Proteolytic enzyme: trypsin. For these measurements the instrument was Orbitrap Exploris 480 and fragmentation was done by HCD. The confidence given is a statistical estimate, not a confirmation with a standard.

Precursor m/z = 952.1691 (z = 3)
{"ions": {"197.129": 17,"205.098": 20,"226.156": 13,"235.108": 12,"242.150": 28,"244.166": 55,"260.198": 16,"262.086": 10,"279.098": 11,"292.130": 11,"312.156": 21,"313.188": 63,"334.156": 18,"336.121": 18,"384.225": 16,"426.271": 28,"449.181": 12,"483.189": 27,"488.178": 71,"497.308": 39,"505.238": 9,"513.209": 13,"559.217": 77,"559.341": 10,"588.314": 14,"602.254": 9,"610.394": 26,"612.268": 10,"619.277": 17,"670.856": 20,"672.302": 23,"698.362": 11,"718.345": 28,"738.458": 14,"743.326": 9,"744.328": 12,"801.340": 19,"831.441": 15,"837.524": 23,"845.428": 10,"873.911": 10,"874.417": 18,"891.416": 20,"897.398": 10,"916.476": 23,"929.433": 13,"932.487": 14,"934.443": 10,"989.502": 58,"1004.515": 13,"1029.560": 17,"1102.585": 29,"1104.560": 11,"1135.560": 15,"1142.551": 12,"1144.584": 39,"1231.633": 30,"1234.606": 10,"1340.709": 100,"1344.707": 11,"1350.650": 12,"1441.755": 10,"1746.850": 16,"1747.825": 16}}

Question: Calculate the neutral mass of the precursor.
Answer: The expression (m/z − 1.00728) × 3 evaluates to 2853.485 Da.

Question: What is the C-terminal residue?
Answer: That is lysine (K).

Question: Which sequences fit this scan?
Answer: ALQLALQVVENM[Oxidation]STPVDLNNEDALLK
Match probability: 0.99

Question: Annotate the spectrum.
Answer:
260.20: y2
559.34: y5
916.48: y8
1029.56: y9
1144.58: y10
1340.71: y12
670.86: y12 2+
1441.76: y13
313.19: b3
426.27: b4
497.31: b5
610.39: b6
738.46: b7
837.52: b8
312.16: int PVD
336.12: int M[Oxidation]ST

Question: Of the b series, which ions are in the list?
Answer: b3, b4, b5, b6, b7 and b8.

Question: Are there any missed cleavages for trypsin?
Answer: None were missed.

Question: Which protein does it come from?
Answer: T-complex protein 1 subunit delta (692795, Q2F6C4), residues 133 to 158.